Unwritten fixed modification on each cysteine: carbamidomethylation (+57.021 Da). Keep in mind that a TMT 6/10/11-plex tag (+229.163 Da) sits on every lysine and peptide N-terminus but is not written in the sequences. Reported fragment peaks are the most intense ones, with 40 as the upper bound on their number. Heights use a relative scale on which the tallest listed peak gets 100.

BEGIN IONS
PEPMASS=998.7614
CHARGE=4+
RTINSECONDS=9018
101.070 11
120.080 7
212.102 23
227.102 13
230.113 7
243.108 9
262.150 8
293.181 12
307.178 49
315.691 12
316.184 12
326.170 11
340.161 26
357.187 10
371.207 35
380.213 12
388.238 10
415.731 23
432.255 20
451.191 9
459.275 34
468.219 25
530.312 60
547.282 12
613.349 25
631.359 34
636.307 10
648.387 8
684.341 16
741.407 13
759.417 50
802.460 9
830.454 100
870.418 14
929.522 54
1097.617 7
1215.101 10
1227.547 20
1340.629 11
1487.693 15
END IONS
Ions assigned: 262.150 -> y2, 432.255 -> y4, 547.282 -> y5, 684.341 -> y6, 870.418 -> y7, 1227.547 -> y10, 1340.629 -> y11, 1487.693 -> y12, 388.238 -> b2, 459.275 -> b3, 530.312 -> b4, 631.359 -> b5, 759.417 -> b6, 830.454 -> b7, 929.522 -> b8, 1097.617 -> b10, 613.349 -> b5-H2O, 741.407 -> b6-H2O, 802.460 -> a7, 212.102 -> int PN, 227.102 -> int PE, 230.113 -> int TQ, 243.108 -> int NQ, 326.170 -> int PEV, 340.161 -> int PNQ, 468.219 -> int PNQQ, 636.307 -> int PAPNQQ, 101.070 -> Imm-Q, 120.080 -> Imm-F
Top hit: SAAATQAVPAPNQQPEVLFNQIFINNEWHDAVSR [high]
Elemental formula: C175[13C]4H272N49[15N]O54 | Calculated monoisotopic mass: 3991.0180 Da | Precursor mass error: -0.4 ppm | Intensity explained: 77% | Bond coverage: 16 of 33 | Protein: Aldehyde dehydrogenase domain-containing protein (ALDH2, A0ABI8ADG5) | Species: Felis catus | Measured neutral mass: 3991.016 Da | Order not fixed by the main ion series: S1-A2, P9-A10, P11-I22, N25-E27, A31-V32, S33-R34

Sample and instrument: The sample was obtained from Felis catus. Sample details: material: kidney cortex. The proteins had been digested by trypsin. Mass spectrometer used: Orbitrap Fusion Lumos.